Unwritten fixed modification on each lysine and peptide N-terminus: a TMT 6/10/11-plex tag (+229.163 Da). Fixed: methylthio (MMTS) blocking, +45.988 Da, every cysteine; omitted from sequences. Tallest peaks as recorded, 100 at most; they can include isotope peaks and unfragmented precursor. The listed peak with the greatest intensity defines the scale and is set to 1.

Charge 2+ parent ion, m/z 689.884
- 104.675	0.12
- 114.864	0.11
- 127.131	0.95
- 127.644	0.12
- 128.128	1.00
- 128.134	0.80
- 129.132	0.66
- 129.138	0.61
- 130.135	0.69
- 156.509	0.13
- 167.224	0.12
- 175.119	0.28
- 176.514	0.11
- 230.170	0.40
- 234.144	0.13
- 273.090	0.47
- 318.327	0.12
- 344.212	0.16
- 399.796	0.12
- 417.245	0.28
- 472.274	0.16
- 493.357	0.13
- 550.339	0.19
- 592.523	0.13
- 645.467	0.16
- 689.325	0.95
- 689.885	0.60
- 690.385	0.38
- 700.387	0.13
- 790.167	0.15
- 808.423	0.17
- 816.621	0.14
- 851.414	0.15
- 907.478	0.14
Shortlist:
1. NQVEESSK	high
Modifications: only the fixed ones
Formula: C52[13C]8H101N13[15N]2O21
Theoretical neutral mass: 1377.7506 Da
Backbone bonds with an ion: 5 of 7
Source protein: Sarcolemmal membrane-associated protein (SLMAP, Q28623)
Protein's organism: Oryctolagus cuniculus
Peak annotations: 550.339 -> y3, 808.423 -> y5, 907.478 -> y6, 344.212 -> b1, 472.274 -> b2, 700.387 -> b4, 689.885 -> p 2+, 230.170 -> cleaved tag, 127.131 -> reporter, 128.128 -> reporter, 128.134 -> reporter, 129.132 -> reporter, 129.138 -> reporter, 130.135 -> reporter, 690.385 -> p 2+ iso1

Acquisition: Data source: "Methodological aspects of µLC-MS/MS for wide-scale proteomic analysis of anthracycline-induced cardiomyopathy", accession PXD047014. Source species: Oryctolagus cuniculus. The sample: strain: New Zealand White; material: left ventricular myocardium; tmt channels: daunorubicin-treated and saline control, 3 animals each. Proteins were digested with trypsin. Spectra were acquired by HCD fragmentation; the instrument was Q Exactive.